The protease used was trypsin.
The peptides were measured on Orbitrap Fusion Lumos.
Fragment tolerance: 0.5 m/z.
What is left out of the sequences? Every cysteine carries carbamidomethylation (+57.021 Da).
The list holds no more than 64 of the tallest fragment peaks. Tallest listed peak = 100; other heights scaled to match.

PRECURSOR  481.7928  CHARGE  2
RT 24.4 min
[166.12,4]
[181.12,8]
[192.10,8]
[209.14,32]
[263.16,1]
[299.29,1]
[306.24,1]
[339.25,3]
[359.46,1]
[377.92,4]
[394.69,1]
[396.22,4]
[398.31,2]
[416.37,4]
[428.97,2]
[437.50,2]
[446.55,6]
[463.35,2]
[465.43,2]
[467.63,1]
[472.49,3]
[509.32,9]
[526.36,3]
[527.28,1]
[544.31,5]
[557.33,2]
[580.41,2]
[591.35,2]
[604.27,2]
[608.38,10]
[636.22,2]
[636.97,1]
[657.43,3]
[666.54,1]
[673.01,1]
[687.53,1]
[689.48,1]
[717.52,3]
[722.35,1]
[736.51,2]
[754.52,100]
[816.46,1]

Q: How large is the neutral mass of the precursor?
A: 961.571 Da, i.e. (m/z − 1.00728) × 2.

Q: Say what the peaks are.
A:
y_4	416.37
y_5	544.31
y_6	657.43
y_7	754.52
y_7^2	377.92
y_8^2	446.55
b_2	209.14
b_7	717.52
y_5-H2O	526.36
y_7-H2O	736.51
b_2-NH3	192.10
a_2	181.12

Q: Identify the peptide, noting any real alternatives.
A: AHPIQGLVK
Probability: 99%

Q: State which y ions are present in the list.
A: y4, y5, y6, y7 and y8.

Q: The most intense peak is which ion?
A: That peak, m/z 754.52, is y_7: the last 7 residues (PIQGLVK), charge 1+.

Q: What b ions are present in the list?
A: b2 and b7.